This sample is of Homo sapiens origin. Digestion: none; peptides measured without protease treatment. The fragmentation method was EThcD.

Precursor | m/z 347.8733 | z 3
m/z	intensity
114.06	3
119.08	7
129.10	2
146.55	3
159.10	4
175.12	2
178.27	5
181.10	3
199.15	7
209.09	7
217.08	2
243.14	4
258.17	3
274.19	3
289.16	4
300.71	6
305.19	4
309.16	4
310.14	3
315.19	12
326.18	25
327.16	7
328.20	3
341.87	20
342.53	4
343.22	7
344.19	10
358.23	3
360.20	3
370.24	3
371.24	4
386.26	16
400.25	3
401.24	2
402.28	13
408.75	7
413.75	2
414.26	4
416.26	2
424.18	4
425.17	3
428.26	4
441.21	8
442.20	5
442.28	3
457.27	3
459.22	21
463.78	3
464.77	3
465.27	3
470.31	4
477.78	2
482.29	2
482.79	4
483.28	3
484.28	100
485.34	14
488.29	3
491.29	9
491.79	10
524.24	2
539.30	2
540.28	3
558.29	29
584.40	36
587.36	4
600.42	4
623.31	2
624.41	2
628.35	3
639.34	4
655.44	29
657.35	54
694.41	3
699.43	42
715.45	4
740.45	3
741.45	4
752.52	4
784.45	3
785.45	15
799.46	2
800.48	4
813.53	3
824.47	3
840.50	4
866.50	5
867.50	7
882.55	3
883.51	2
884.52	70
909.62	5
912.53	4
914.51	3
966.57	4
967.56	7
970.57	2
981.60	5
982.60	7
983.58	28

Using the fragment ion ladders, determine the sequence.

The precursor m/z of 347.8733 at charge 3+ translates to a neutral mass of 1040.598 Da.

y ions: C-terminus first, starting mass water plus a proton (19.018):
y1 175.12: +156.10 = R
y2 274.19: +99.07 = V
y3 402.28: +128.09 = K
y5 600.42: +198.14 = maybe V + V
y6 715.45: +115.03 = D
What is left from the last y ion to MH+: 326.16 = an unresolved gap

b-ion series, N-terminus onward, starting at 1.007 (a proton):
b? 327.16: +326.15 = an unresolved gap
b? 442.20: +115.04 = D
b? 867.50: +425.30 = an unresolved gap
From the final b ion to the whole peptide (MH+ minus water): 156.09 = R

Partial sequence: [326.15]D[198.14]KVR.

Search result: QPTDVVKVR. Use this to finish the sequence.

- QPT: calculated 326.159, observed 326.15
- VV: calculated 198.137, observed 198.14
Calculated mass 1040.598 Da; observed 1040.598 Da.

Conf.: 99%
What each peak is:
ion	m/z
z1+	159.10
y1+	175.12
b2-NH3+	209.09
internal TD	217.08
c2+	243.14
z2+	258.17
y2+	274.19
y5++	300.71
y8+++	305.19
b3-H2O+	309.16
b3-NH3+	310.14
b3+	327.16
precursor-H2O+++	341.87
c3+	344.19
y6++	358.23
z3+	386.26
y3+	402.28
y7++	408.75
b4-H2O+	424.18
b4-NH3+	425.17
b4+	442.20
y8++	457.27
c4+	459.22
z4+	485.34
b5-NH3+	524.24
c5+	558.29
z5+	584.40
y5+	600.42
b6-NH3+	623.31
c6+	657.35
z6+	699.43
y6+	715.45
c7+	785.45
y7-NH3+	799.46
z7+	800.48
b8+	867.50
c8-H+	883.51
c8+	884.52